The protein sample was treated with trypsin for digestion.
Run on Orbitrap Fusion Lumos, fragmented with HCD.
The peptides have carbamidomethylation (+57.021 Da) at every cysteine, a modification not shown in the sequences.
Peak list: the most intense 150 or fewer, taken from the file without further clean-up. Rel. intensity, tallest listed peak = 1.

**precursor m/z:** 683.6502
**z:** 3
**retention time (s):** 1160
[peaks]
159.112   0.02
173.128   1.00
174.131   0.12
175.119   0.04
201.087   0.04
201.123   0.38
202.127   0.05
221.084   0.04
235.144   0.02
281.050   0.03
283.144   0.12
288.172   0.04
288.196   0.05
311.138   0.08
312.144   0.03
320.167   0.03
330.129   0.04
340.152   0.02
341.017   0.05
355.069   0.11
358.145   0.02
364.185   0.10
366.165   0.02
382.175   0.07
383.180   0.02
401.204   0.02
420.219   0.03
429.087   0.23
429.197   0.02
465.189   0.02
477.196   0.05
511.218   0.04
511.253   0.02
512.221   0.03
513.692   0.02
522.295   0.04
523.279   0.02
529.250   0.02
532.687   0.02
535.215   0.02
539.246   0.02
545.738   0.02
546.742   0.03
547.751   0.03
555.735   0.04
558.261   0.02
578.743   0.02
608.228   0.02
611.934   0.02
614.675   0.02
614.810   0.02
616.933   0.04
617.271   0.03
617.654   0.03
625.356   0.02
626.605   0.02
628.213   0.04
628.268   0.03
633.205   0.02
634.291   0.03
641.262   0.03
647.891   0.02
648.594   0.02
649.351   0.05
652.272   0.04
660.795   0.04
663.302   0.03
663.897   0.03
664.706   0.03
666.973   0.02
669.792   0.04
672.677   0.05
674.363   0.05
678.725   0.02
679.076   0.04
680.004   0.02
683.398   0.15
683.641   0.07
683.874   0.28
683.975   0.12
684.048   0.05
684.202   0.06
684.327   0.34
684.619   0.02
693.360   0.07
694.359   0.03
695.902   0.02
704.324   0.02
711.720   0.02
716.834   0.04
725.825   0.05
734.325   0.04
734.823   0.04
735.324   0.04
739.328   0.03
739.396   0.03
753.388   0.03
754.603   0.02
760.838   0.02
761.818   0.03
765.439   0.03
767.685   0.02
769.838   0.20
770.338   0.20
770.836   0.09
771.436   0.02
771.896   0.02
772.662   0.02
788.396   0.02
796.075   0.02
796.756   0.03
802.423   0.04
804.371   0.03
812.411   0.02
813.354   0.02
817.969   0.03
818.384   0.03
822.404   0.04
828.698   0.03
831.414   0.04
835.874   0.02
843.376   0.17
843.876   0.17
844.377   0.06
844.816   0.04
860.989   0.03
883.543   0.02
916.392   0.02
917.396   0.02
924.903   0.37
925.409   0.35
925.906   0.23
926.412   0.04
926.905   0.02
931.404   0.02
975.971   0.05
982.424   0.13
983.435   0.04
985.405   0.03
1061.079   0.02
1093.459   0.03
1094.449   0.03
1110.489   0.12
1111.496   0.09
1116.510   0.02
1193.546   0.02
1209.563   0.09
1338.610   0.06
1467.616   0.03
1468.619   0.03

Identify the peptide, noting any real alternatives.
TVYFAEEVQCEGNSFHK[Label:2H(4)] (confidence 99%)

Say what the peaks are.
a2 173.128; a2 13C 174.131; internal AE 201.087; b2 201.123; b2 13C 202.127; internal YF-CO 283.144; y2 288.196; internal YF 311.138; internal YF 13C 312.144; internal AEE 330.129; b3 364.185; internal YFA 382.175; internal YFA 13C 383.180; internal AEEV 429.197; internal FAEE 477.196; internal YFAE 511.218; b4 511.253; y4 522.295; y9-H2O 2+ 546.742; y11-H2O 2+ 660.795; y6 693.360; y6 13C 694.359; y12 2+ 734.325; y12 2+ 13C 734.823; y12 2+ 13C2 735.324; y13-H2O 2+ 760.838; y13 2+ 769.838; y13 2+ 13C 770.338; y13 2+ 13C2 770.836; y7 822.404; y14 2+ 843.376; y14 2+ 13C 843.876; y14 2+ 13C2 844.377; y15-NH3 2+ 916.392; y15 2+ 924.903; y15 2+ 13C 925.409; y15 2+ 13C2 925.906; y15 2+ 13C3 926.412; y8 982.424; y8 13C 983.435; y9-NH3 1093.459; y9 1110.489; y9 13C 1111.496; y10 1209.563; y11 1338.610